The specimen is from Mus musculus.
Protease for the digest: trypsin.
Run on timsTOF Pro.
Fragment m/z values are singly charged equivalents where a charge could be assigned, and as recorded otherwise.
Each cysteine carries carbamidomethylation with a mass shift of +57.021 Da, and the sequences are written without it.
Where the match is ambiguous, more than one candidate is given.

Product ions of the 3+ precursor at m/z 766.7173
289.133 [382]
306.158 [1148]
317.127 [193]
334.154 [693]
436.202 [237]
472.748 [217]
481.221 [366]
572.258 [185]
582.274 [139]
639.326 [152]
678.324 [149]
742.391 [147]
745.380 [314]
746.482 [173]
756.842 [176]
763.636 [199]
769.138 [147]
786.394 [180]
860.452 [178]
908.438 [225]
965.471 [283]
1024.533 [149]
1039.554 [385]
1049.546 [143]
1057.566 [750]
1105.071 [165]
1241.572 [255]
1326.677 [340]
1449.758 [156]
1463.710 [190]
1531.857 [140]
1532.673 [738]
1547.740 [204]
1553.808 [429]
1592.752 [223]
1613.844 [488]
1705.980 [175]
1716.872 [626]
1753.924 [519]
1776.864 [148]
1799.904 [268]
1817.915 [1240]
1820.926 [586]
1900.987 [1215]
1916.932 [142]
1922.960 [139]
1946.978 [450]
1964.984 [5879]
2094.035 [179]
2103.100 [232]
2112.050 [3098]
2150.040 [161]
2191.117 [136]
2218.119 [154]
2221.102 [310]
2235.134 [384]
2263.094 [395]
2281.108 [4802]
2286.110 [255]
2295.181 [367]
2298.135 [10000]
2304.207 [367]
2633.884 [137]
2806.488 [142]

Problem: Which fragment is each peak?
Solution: a2+ (306.158); b2+ (334.154); y8++ (472.748); b3+ (481.221); b4+ (582.274); precursor-CH4SO+++ (745.380); y9-H2O+ (1039.554); y9+ (1057.566); b10+ (1241.572); y12+ (1326.677); y14+ (1553.808); b13+ (1592.752); y15+ (1716.872); y16-CH4SO+ (1753.924); y16-H2O+ (1799.904); y16+ (1817.915); y17-CH4SO+ (1900.987); b16-NH3+ (1916.932); y17-H2O+ (1946.978); y17+ (1964.984); y18-H2O+ (2094.035); y18+ (2112.050); precursor+ (2298.135)

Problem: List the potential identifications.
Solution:
1) WFFTYARPGDLHTLLDM[+15.9949]AK | 99%

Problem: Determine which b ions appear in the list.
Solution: b2, b3, b4, b10 and b13.

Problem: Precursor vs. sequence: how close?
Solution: The error is -0.1 ppm, given a calculated m/z of 766.7174.

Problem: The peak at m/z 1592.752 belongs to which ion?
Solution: m/z 1592.752: b13+, the first 13 residues (WFFTYARPGDLHT), charge 1+.

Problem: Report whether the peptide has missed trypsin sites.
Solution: None were missed.